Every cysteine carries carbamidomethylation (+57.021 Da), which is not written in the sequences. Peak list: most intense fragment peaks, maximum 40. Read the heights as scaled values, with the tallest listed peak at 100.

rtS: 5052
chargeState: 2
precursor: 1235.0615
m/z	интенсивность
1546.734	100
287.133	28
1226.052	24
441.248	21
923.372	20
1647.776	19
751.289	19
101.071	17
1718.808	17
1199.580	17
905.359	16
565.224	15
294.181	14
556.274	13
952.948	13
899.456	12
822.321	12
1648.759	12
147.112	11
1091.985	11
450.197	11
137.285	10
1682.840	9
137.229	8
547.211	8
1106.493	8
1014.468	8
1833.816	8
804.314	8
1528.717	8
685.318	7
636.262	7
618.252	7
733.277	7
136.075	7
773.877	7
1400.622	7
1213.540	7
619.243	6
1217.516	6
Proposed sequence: TGQYDADATPSYGKDTLEDFFK [very high, 99%]
Mods: none
Formula: C110H157N25O40
Calculated monoisotopic mass: 2468.1020 Da
Precursor mass error: +2.6 ppm
Bonds covered: 15 of 21
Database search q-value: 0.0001
Order not fixed by the main ion series: T1-Q3, P10-Y12, G13-K14, T16-L17
What each peak is: 147.112 is y1, 294.181 is y2, 441.248 is y3, 556.274 is y4, 685.318 is y5, 899.456 is y7, 1014.468 is y8, 1199.580 is y10, 1546.734 is y13, 773.877 is y13²⁺, 1647.776 is y14, 1718.808 is y15, 952.948 is y17²⁺, 1091.985 is y19²⁺, 287.133 is b3, 450.197 is b4, 565.224 is b5, 636.262 is b6, 751.289 is b7, 822.321 is b8, 923.372 is b9, 1528.717 is y13-H2O, 547.211 is b5-H2O, 618.252 is b6-H2O, 619.243 is b6-NH3, 733.277 is b7-H2O, 804.314 is b8-H2O, 905.359 is b9-H2O, 1226.052 is precursor-H2O²⁺, 101.071 is Q immonium, 136.075 is Y immonium

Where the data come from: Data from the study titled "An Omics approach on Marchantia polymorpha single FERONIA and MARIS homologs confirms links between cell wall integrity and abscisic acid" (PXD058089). Source organism: Marchantia polymorpha. Conditions of this sample: run type: fraction series; material: thallus with rhizoids; pooled conditions: Tak-1, Tak-2, Mpfer-1, Mpmri-1; extract: strong cation exchange fractionation; fraction: SCX fraction 6. Digestion enzyme: trypsin. Data were collected with HCD fragmentation on Q Exactive Plus.